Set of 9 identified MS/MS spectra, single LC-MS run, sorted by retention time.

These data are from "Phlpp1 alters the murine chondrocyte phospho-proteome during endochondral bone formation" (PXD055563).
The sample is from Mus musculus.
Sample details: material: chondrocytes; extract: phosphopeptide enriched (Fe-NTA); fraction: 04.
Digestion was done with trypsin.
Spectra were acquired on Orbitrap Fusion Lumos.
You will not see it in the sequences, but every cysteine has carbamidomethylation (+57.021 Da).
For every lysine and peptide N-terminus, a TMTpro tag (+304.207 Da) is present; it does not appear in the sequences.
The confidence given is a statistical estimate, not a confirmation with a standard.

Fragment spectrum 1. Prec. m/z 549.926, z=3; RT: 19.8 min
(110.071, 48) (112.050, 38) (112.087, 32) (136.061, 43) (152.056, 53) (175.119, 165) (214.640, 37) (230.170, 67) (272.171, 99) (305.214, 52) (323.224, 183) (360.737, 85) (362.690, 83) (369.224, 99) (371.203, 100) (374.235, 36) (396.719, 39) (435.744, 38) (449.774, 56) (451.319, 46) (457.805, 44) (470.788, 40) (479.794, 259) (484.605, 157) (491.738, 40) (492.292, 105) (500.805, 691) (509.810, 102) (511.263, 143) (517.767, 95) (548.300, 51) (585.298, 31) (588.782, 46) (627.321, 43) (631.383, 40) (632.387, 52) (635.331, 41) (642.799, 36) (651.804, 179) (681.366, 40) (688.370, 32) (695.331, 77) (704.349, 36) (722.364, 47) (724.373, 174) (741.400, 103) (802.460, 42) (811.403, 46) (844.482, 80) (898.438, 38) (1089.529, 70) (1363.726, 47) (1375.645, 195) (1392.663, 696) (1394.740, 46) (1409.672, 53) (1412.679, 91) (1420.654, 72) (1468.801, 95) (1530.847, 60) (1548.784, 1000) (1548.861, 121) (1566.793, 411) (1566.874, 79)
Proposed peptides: {"S[Phospho]SSSSSPSERPR": 0.90, "SS[Phospho]SSSSPSERPR": 0.05}
The doubt is over which residue is modified.
PTMs: phosphorylation on S1; Formula: C56[13C]7H108N19[15N]2O28P; Bonds covered: 6 of 11; From protein: Echinoderm microtubule-associated protein-like 3 (Eml3, Q8VC03); Termini: one end was not made by the enzyme
Peak identities for the first candidate: {"112.087": "imm R-17", "175.119": "y1", "214.640": "y3(2+)", "272.171": "y2", "305.214": "cleaved tag", "362.690": "y6-17(2+)", "371.203": "y6(2+)", "548.300": "b3-98", "588.782": "y11(2+)", "627.321": "y5-17", "635.331": "b4-98", "722.364": "b5-98", "724.373": "y6-17", "741.400": "y6", "811.403": "y7-17", "898.438": "y8-17", "1089.529": "y10"}

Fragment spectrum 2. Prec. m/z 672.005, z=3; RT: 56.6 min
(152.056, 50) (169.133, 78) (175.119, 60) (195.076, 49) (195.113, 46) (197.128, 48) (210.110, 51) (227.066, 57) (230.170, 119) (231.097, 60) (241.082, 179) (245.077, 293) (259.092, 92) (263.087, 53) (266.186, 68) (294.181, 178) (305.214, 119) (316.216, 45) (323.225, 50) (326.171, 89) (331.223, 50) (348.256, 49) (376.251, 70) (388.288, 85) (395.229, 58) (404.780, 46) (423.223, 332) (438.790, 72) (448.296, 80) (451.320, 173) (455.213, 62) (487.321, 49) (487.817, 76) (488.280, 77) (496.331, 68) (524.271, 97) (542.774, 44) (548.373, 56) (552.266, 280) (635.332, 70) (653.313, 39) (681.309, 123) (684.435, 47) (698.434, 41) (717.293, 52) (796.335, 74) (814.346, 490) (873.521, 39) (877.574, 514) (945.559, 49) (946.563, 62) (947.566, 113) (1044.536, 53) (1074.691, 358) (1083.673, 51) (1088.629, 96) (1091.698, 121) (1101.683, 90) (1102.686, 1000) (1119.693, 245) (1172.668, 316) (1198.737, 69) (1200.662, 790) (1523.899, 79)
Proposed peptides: {"AKS[Phospho]PQPPVEEED": 0.99}
PTMs: phosphorylation on S3; Formula: C72[13C]14H139N16[15N]4O32P; Bonds covered: 6 of 11; From protein: Heterogeneous nuclear ribonucleoprotein U (Hnrnpu, Q8VEK3); Termini: one end was not made by the enzyme
Peak identities: {"169.133": "internal PV-28", "195.113": "internal PP", "197.128": "internal PV", "231.097": "internal EE-28", "241.082": "internal EE-18", "245.077": "y2-18", "259.092": "internal EE", "263.087": "y2", "294.181": "internal PPV", "305.214": "cleaved tag", "326.171": "internal PVE", "348.256": "a1", "376.251": "b1", "404.780": "b2(2+)", "423.223": "internal PPVE", "455.213": "internal PVEE", "487.817": "b4-98(2+)", "488.280": "b3(2+)", "552.266": "internal PPVEE", "681.309": "internal PPVEEE", "698.434": "b8-98(2+)", "717.293": "y6", "796.335": "y7-18", "814.346": "y7", "877.574": "b3-98", "1102.686": "b5-98", "1172.668": "a5", "1200.662": "b5"}

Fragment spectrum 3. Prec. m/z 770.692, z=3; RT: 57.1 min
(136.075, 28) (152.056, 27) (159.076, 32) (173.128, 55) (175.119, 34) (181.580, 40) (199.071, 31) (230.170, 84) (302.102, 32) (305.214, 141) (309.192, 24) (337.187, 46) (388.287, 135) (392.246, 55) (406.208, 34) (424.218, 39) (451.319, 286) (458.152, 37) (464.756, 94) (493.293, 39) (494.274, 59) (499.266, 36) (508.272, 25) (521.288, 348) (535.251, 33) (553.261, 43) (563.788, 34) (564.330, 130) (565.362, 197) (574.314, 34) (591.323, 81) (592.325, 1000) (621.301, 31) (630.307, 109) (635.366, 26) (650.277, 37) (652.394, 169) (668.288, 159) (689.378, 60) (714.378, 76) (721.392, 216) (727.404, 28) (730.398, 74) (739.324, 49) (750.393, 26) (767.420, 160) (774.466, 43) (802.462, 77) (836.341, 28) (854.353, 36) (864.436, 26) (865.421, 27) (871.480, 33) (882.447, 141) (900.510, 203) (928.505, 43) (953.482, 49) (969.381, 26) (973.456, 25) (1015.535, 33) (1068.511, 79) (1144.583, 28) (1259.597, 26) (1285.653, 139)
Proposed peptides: {"SEAPLS[Phospho]GSEDADDSNK": 0.98}
PTMs: phosphorylation on S6; Formula: C79[13C]14H151N20[15N]4O41P; Bonds covered: 12 of 15; From protein: Eukaryotic translation initiation factor 5B (Eif5b, Q05D44); Termini: one end was not made by the enzyme
Peak identities: {"305.214": "cleaved tag", "392.246": "b1", "451.319": "y1", "493.293": "a2", "521.288": "b2", "564.330": "a3", "565.362": "y2", "574.314": "b3-18", "592.325": "b3", "635.366": "y3-17", "652.394": "y3", "689.378": "b4", "750.393": "y4-17", "767.420": "y4", "774.466": "a5", "802.462": "b5", "864.436": "y5-18", "865.421": "y5-17", "871.480": "b6-98", "882.447": "y5", "928.505": "b7-98", "953.482": "y6", "1015.535": "b8-98", "1068.511": "y7", "1144.583": "b9-98", "1259.597": "b10-98"}

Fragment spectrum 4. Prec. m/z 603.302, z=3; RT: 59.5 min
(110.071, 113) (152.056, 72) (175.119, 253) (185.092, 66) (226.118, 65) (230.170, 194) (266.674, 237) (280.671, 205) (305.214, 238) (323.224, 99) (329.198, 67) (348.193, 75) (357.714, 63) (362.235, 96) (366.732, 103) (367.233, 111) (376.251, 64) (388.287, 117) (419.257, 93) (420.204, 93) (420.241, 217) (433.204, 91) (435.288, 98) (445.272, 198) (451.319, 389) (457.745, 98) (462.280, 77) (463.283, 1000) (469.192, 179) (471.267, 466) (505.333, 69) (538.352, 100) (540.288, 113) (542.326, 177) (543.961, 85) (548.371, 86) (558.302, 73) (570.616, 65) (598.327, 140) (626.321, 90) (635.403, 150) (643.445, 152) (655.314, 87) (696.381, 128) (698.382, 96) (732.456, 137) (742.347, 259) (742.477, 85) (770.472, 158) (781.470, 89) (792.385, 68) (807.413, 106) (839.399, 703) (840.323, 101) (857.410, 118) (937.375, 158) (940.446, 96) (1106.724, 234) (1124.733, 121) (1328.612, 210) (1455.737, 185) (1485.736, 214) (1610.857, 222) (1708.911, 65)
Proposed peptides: {"GTPPLTPSDS[Phospho]PQAR": 0.90, "GTPPLTPS[Phospho]DSPQAR": 0.05}
The doubt is over which residue is modified.
PTMs: phosphorylation on S10; Formula: C68[13C]7H124N19[15N]2O28P; Bonds covered: 7 of 13; From protein: Zinc finger CCHC domain-containing protein 8 (Zcchc8, Q9CYA6)
Peak identities for the first candidate: {"175.119": "y1", "185.092": "internal PS", "226.118": "internal PQ", "305.214": "cleaved tag", "362.235": "b1", "420.204": "y8-98(2+)", "435.288": "a2", "445.272": "b2-18", "463.283": "b2", "469.192": "y8(2+)", "471.267": "y4", "540.288": "y5-98", "542.326": "b3-18", "655.314": "y6-98", "742.347": "y7-98", "742.477": "a5", "770.472": "b5", "839.399": "y8-98", "840.323": "y7", "937.375": "y8", "940.446": "y9-98"}

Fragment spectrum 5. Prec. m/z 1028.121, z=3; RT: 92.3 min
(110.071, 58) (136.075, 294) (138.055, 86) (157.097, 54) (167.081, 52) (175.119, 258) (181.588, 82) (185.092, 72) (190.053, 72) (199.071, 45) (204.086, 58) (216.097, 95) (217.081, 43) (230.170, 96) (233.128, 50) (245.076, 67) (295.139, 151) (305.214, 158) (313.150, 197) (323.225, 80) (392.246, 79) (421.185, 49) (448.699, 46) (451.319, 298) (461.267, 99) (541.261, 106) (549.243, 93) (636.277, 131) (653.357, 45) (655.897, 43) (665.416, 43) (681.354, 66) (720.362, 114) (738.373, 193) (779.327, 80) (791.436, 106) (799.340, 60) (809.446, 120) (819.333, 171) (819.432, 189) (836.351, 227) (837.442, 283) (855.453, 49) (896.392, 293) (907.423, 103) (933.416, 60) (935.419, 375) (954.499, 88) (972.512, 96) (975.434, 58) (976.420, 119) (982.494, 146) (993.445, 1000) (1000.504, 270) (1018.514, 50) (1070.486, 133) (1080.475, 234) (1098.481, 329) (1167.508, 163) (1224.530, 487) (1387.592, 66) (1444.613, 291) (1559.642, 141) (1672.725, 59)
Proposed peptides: {"SS[Phospho]GYGVYPSQLN[Deamidated]GYGSSPPYSQMDR": 0.90}
PTMs: phosphorylation on S2 and deamidation on N12; Formula: C125[13C]7H194N31[15N]2O48PS; Bonds covered: 19 of 24; From protein: Epidermal growth factor receptor kinase substrate 8 (Eps8, Q08509)
Peak identities: {"136.075": "imm Y", "157.097": "internal GV", "167.081": "internal PS-18", "175.119": "y1", "185.092": "internal PS", "216.097": "internal SQ", "295.139": "internal PSQ-18", "305.214": "cleaved tag", "313.150": "internal PSQ", "392.246": "b1", "421.185": "y3", "448.699": "y7(2+)", "461.267": "b2-98", "541.261": "internal PSQLN[Deamidated]", "549.243": "y4", "636.277": "y5", "681.354": "b4-98", "738.373": "b5-98", "779.327": "b4", "799.340": "y6", "836.351": "b5", "837.442": "b6-98", "896.392": "y7", "907.423": "a6", "935.419": "b6", "975.434": "y8-18", "976.420": "y8-17", "993.445": "y8", "1000.504": "b7-98", "1070.486": "a7", "1080.475": "y9", "1098.481": "b7", "1167.508": "y10", "1224.530": "y11", "1387.592": "y12", "1444.613": "y13", "1559.642": "y14", "1672.725": "y15"}

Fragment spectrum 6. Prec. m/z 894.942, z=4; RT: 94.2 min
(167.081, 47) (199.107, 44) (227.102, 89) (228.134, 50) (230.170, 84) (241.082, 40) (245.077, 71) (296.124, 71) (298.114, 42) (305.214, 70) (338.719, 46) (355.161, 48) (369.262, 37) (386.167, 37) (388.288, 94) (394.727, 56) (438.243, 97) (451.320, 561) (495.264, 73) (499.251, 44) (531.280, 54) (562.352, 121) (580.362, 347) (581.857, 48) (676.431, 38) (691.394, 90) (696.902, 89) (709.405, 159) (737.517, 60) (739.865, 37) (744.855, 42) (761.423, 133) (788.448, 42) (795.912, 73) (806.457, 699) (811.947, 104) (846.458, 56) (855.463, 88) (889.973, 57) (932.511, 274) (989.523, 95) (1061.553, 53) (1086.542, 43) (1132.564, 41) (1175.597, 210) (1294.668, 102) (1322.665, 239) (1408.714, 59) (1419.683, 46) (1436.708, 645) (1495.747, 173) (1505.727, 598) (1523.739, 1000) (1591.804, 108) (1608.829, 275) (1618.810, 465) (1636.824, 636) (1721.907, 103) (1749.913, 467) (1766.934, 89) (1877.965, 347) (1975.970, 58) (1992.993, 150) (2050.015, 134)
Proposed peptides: {"VRQEDENFNSLLQN[Deamidated]GVNLNNS[Phospho]PEEK": 0.85}
PTMs: deamidation on N14 and phosphorylation on S21; Formula: C136[13C]14H241N38[15N]4O56P; Bonds covered: 15 of 24; From protein: Erbin (Erbin, Q80TH2)
Peak identities: {"199.107": "internal PE-28", "227.102": "internal PE", "228.134": "internal NL", "245.077": "internal ED", "305.214": "cleaved tag", "386.167": "internal N[Deamidated]GVN", "394.727": "y4-18(2+)", "438.243": "y5-98(2+)", "451.320": "y1", "495.264": "y6-98(2+)", "531.280": "b6(2+)", "562.352": "y2-18", "580.362": "y2", "691.394": "y3-18", "709.405": "y3", "788.448": "y4-18", "806.457": "y4", "932.511": "b5", "989.523": "y6-98", "1061.553": "b6", "1175.597": "b7", "1294.668": "a8", "1322.665": "b8", "1408.714": "a9", "1419.683": "b9-17", "1436.708": "b9", "1495.747": "a10", "1505.727": "b10-18", "1523.739": "b10", "1608.829": "a11", "1618.810": "b11-18", "1636.824": "b11", "1721.907": "a12", "1749.913": "b12", "1877.965": "b13", "1975.970": "b14-17", "1992.993": "b14", "2050.015": "b15"}

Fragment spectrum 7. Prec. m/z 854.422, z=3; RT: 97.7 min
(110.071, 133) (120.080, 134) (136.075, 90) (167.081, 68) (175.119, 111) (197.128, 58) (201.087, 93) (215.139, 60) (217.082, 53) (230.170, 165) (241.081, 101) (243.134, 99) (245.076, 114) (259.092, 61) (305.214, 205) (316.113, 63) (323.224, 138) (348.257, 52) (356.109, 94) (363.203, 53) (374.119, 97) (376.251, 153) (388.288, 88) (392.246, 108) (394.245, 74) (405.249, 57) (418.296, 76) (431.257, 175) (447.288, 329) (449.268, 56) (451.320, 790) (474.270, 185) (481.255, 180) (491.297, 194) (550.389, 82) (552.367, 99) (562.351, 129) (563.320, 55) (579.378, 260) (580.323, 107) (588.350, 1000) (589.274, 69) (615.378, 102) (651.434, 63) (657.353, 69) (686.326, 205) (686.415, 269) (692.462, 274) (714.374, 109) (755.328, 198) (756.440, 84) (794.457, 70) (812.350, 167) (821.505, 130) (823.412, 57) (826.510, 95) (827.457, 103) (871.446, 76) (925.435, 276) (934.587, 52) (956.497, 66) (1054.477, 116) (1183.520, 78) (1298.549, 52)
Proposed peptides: {"GS[Phospho]PEGLEEDEAELELQK": 0.99}
PTMs: phosphorylation on S2; Formula: C94[13C]14H176N21[15N]4O43P; Bonds covered: 11 of 16; From protein: U4/U6.U5 tri-snRNP-associated protein 1 (Sart1, Q9Z315); Termini: one end was not made by the enzyme
Peak identities: {"305.214": "cleaved tag", "316.113": "internal DEA", "356.109": "internal EED-18", "374.119": "internal EED", "431.257": "b2-98", "451.320": "y1", "562.351": "y2-17", "579.378": "y2", "657.353": "b4-98", "692.462": "y3", "714.374": "b5-98", "755.328": "b4", "812.350": "b5", "821.505": "y4", "827.457": "b6-98", "925.435": "b6", "934.587": "y5", "956.497": "b7-98", "1054.477": "b7", "1183.520": "b8", "1298.549": "b9"}

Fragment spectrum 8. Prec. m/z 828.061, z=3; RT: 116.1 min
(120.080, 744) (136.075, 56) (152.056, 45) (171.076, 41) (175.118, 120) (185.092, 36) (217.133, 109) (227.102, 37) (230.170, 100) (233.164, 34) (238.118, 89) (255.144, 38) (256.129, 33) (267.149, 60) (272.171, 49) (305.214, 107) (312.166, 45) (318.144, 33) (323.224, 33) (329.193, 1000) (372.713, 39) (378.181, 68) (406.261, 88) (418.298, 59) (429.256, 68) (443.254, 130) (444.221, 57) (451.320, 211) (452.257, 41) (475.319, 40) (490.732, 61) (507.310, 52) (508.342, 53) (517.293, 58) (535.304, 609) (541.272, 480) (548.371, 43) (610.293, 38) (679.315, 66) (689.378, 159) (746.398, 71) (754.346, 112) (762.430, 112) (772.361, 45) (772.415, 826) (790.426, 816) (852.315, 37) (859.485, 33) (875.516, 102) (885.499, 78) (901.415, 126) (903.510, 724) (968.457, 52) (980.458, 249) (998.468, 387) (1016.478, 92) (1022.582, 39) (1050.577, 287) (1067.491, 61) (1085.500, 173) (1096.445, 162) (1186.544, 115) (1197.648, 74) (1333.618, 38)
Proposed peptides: {"TEPGTLFFT[Phospho]SPFGSSPN[Deamidated]GPR picked at isotope +1": 0.90}
PTMs: phosphorylation on T9 and deamidation on N17; Formula: C103[13C]7H163N24[15N]2O37P; Bonds covered: 14 of 19; From protein: Histone-lysine N-methyltransferase 2C (Kmt2c, Q8BRH4)
Peak identities: {"120.080": "imm F", "175.118": "y1", "185.092": "internal SP", "227.102": "internal EP", "238.118": "internal PGT-18", "255.144": "y2-17", "256.129": "internal PGT", "272.171": "y2", "305.214": "cleaved tag", "312.166": "y3-17", "329.193": "y3", "406.261": "b1", "444.221": "y4", "507.310": "a2", "517.293": "b2-18", "535.304": "b2", "541.272": "y5", "610.293": "y6-18", "689.378": "b4", "754.346": "y8-18", "762.430": "a5", "772.361": "y8", "772.415": "b5-18", "790.426": "b5", "875.516": "a6", "885.499": "b6-18", "901.415": "y9-18", "903.510": "b6", "998.468": "y10-18", "1016.478": "y10", "1022.582": "a7", "1050.577": "b7", "1085.500": "y11-18", "1186.544": "y12-98", "1197.648": "b8", "1333.618": "y13-98"}

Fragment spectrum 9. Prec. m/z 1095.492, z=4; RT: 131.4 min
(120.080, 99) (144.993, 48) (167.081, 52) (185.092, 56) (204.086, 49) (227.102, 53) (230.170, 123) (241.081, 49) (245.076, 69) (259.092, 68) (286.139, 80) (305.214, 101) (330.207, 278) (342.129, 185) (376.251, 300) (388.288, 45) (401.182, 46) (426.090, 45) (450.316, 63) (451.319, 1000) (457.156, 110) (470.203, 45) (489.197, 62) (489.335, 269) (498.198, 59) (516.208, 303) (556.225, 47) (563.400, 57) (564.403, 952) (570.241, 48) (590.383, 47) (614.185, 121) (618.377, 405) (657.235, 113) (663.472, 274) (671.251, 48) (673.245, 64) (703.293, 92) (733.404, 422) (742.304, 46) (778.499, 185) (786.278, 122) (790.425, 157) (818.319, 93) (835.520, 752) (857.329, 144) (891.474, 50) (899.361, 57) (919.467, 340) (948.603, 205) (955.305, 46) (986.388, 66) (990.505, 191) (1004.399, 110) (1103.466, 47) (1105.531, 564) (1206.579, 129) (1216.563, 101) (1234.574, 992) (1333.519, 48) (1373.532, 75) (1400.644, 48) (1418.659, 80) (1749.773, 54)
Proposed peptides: {"ALEN[Deamidated]GEADEPS[Phospho]FSDPEDFVDDVS[Phospho]EEELLGDVLK": 0.90}
PTMs: deamidation on N4, phosphorylation on S11 and phosphorylation on S23; Formula: C171[13C]14H284N36[15N]4O77P2; Bonds covered: 15 of 32; From protein: Eukaryotic translation initiation factor 3 subunit B (Eif3b, Q8JZQ9)
Peak identities: {"120.080": "imm F", "227.102": "internal EP", "241.081": "internal EE-18", "245.076": "internal EN[Deamidated]", "259.092": "internal EE", "286.139": "internal LGD", "305.214": "cleaved tag", "342.129": "internal DEP", "376.251": "b1", "426.090": "internal S[Phospho]EE", "451.319": "y1", "457.156": "internal DPED", "489.197": "internal PEDF", "489.335": "b2", "564.403": "y2", "590.383": "a3", "614.185": "internal PS[Phospho]FSD", "618.377": "b3", "663.472": "y3", "703.293": "internal PEDFVD", "733.404": "b4", "778.499": "y4", "790.425": "b5", "835.520": "y5", "891.474": "a6", "919.467": "b6", "948.603": "y6", "990.505": "b7", "1105.531": "b8", "1206.579": "a9", "1216.563": "b9-18", "1234.574": "b9", "1400.644": "b11-98", "1749.773": "b14-98"}